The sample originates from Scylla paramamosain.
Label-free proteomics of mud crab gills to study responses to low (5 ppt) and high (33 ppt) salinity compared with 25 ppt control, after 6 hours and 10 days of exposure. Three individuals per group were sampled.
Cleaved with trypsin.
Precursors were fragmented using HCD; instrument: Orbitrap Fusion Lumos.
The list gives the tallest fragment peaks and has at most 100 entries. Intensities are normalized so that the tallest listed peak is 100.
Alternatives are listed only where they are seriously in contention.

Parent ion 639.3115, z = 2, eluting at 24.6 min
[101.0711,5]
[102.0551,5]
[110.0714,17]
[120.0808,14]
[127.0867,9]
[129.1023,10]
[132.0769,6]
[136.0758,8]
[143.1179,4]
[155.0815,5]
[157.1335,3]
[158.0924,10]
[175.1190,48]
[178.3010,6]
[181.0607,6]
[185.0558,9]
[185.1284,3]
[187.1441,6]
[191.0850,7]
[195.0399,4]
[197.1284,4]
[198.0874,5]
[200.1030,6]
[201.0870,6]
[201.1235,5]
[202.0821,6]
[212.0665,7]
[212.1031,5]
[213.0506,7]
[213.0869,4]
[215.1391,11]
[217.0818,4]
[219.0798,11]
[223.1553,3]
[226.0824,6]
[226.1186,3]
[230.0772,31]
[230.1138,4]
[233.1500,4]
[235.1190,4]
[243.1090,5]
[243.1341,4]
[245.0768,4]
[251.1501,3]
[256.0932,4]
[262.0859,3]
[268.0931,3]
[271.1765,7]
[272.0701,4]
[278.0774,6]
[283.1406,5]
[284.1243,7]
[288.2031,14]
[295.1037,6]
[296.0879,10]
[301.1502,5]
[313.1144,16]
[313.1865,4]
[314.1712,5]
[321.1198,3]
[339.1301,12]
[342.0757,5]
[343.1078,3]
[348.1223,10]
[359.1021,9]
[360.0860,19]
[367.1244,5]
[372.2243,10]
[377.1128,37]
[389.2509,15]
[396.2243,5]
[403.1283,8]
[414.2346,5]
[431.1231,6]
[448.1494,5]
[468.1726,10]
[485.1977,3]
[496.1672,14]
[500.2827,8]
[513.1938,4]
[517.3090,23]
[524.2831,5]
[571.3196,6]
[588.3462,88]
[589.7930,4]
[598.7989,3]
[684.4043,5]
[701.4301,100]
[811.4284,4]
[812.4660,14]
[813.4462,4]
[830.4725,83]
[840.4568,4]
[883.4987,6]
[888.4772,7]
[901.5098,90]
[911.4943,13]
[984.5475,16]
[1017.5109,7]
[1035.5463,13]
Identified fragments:
175.1190 → y1 +R
288.2031 → y2 +L
389.2509 → y3 +T
517.3090 → y4 +Q
588.3462 → y5 +A
701.4301 → y6 +I
830.4725 → y7 +E
901.5098 → y8 +A
230.0772 → b2 +DN
377.1128 → b3 +M[Oxidation]
448.1494 → b4 +A
158.0924 → y1-NH3
271.1765 → y2-NH3
372.2243 → y3-NH3
500.2827 → y4-NH3
571.3196 → y5-NH3
684.4043 → y6-NH3
812.4660 → y7-H2O
813.4462 → y7-NH3
883.4987 → y8-H2O
984.5475 → y9-CH4SO
212.0665 → b2-H2O
213.0506 → b2-NH3
313.1144 → b3-CH4SO
359.1021 → b3-H2O
360.0860 → b3-NH3
431.1231 → b4-NH3
513.1938 → b5-CH4SO
202.0821 → a2
157.1335 → internal IA-CO
185.1284 → internal IA
187.1441 → internal TL-CO
191.0850 → internal M[Oxidation]A-CO
197.1284 → internal TL-H2O
200.1030 → internal AQ
201.0870 → internal AE
212.1031 → internal QT-H2O
215.1391 → internal TL
219.0798 → internal M[Oxidation]A
230.1138 → internal QT
243.1341 → internal EI
262.0859 → internal NM[Oxidation]
283.1406 → internal AQT-H2O
301.1502 → internal AQT
313.1865 → internal IAQ
314.1712 → internal AEI
348.1223 → internal M[Oxidation]AE
414.2346 → internal IAQT
101.0711 → imm. Q
102.0551 → imm. E
Peptide: DNM[Oxidation]AEIAQTLR
Estimated confidence: 99%
Modified residues: oxidation on M3
Chemical formula: C51H88N16O20S
Intensity explained: 72%
Backbone bonds with an ion: 9 of 10
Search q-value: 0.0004
From protein: Thrombospondin-like N-terminal domain-containing protein (O3P69_007548, A0AAW0UYQ6)
Organism: Scylla paramamosain
Order taken from the database: D1-N2